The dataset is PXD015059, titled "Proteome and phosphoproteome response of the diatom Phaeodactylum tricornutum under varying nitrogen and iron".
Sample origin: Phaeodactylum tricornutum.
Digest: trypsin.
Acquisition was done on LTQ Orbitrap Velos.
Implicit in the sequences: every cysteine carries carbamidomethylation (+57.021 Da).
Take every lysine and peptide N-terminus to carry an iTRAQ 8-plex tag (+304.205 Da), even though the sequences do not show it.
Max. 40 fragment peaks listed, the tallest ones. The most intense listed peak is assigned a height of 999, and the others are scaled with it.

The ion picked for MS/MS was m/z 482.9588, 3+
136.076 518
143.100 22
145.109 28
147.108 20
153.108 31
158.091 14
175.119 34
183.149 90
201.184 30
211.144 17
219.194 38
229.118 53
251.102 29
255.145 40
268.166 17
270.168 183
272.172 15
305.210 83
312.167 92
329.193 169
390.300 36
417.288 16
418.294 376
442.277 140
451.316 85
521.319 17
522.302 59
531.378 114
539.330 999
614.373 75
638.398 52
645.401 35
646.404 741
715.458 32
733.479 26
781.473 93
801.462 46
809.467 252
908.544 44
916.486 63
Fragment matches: {"175.119": "y1", "272.172": "y2", "329.193": "y3", "442.277": "y4", "539.330": "y5", "270.168": "y5^2+", "638.398": "y6", "801.462": "y7", "916.486": "y8", "418.294": "b1", "531.378": "b2", "646.404": "b3", "809.467": "b4", "908.544": "b5", "158.091": "y1-NH3", "255.145": "y2-NH3", "312.167": "y3-NH3", "522.302": "y5-NH3", "390.300": "a1", "781.473": "a4", "183.149": "internal PI-CO", "211.144": "internal PI", "229.118": "internal ID", "268.166": "internal PIG", "136.076": "imm(Y)", "305.210": "tag ion"}
Candidates, best first:
  IIDYVPIGPR, 99%
Explained intensity: 90% | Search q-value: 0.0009 | From protein: Vesicle-fusing ATPase (PHATRDRAFT_12620, B7G0L9) | Protein positions: 402-411 | Organism: Phaeodactylum tricornutum | Measured neutral mass: 1445.855 Da | Order not shown by the fragments: none